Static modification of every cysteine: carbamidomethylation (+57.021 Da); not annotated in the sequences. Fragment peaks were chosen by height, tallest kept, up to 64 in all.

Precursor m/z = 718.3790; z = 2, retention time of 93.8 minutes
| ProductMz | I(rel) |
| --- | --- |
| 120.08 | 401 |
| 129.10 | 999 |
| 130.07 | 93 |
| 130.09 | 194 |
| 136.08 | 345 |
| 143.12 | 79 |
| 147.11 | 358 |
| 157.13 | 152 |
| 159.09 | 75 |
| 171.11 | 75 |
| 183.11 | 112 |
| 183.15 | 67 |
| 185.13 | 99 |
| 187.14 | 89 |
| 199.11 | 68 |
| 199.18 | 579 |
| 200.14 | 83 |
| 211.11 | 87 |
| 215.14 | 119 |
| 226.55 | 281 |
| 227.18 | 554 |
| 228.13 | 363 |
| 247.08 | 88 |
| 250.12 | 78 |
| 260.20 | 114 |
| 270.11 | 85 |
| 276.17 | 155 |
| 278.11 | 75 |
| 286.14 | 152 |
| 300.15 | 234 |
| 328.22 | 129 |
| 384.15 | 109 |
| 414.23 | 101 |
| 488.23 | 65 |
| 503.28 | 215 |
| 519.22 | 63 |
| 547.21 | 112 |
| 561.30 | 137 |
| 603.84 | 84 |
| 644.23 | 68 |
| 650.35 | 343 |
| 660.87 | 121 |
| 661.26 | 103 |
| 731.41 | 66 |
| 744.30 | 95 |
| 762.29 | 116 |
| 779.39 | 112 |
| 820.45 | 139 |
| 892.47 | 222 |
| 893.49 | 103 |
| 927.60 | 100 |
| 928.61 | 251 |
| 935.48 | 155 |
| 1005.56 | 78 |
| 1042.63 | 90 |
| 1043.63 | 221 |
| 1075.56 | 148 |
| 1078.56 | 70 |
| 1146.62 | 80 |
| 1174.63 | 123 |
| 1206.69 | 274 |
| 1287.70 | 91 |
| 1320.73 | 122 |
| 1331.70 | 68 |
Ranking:
#1 LADMLIEEFNLK, probability 99%
Formula: C65H106N14O20S
Precursor error: +0.4 ppm
Explained intensity: 33%
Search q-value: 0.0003
Organism: Fervidobacterium pennivorans
Observed mass: 1434.743 Da
Order not shown by the fragments: L1-A2, E8-N10
Assigned peaks:
* 129.10 = y1-H2O
* 120.08 = immonium F
* 147.11 = y1
* 650.35 = y5
* 300.15 = b3
* 892.47 = y7
* 503.28 = y8(2+)
* 130.09 = y1-NH3
* 157.13 = a2
* 260.20 = y2
* 779.39 = y6
* 185.13 = b2
* 1005.56 = y8

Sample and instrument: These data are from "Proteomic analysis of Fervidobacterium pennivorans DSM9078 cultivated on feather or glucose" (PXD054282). Origin (species): Fervidobacterium pennivorans DSM 9078. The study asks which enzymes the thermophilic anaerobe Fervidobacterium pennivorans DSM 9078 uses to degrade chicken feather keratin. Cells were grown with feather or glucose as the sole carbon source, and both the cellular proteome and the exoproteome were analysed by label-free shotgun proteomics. Experimental condition: strain: DSM 9078; genome: CP003260. Digestion enzyme: trypsin. The peptides were measured on Orbitrap Exploris 480.